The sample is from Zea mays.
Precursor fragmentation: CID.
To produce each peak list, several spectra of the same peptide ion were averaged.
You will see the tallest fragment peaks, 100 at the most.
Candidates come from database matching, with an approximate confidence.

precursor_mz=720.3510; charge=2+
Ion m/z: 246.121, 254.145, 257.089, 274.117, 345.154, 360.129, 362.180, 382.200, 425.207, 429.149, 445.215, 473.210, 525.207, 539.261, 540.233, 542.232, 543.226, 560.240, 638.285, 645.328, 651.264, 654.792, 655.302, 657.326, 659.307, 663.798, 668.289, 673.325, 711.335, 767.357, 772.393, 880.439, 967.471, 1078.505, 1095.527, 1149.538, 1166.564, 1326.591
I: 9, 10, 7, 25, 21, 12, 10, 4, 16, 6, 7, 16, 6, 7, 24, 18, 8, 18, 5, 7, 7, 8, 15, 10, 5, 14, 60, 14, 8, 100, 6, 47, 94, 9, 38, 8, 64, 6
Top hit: LC(+57.02)AQSIVQDYSR (99%)
Mods: carbamidomethylation on C2 | Elemental formula: C60H98N18O21S | Share of listed intensity explained: 90%
Fragment matches:
246.121  a2
274.117  b2
345.154  b3
360.129  internal C(+57.02)AQ
425.207  y3
445.215  a4
473.210  b4
539.261  y9-H2O^2
540.233  y4
542.232  b5-H2O
543.226  b5-H2O 13C
560.240  b5
645.328  a6
651.264  y5-NH3
654.792  y11-H2O^2
663.798  y11^2
668.289  y5
673.325  b6
711.335  precursor-H2O^2
767.357  y6
772.393  b7
880.439  y7
967.471  y8
1078.505  y9-NH3
1095.527  y9
1149.538  y10-NH3
1166.564  y10
1326.591  y11